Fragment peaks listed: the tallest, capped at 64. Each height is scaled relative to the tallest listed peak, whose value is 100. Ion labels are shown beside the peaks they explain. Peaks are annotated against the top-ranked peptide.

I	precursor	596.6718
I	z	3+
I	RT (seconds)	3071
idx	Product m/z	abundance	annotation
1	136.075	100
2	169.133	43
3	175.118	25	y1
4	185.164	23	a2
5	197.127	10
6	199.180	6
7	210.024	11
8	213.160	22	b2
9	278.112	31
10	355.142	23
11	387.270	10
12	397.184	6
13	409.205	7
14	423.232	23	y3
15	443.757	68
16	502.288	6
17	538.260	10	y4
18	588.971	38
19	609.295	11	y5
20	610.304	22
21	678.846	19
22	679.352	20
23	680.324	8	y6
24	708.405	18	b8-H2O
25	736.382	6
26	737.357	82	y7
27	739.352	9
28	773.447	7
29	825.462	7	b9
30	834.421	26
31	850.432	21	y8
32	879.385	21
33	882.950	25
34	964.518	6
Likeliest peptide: VLVAQGGTVLLGAADTFR (0.90)
Modifications: none
Molecular formula: C80H134N22O24
Theoretical neutral mass: 1786.9941 Da
Error: -0.3 ppm
Explained intensity: 32%
Bonds covered: 9 of 17
From protein: Signal recognition particle receptor FtsY (ftsY, A0A9R0U7E0)
Position in protein: 253-270
Precursor neutral mass: 1786.994 Da

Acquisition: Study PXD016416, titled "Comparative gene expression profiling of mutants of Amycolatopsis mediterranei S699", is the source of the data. Species: Amycolatopsis mediterranei S699. Sample details: material: cells. The proteins had been digested by trypsin. Which instrument? Q Exactive.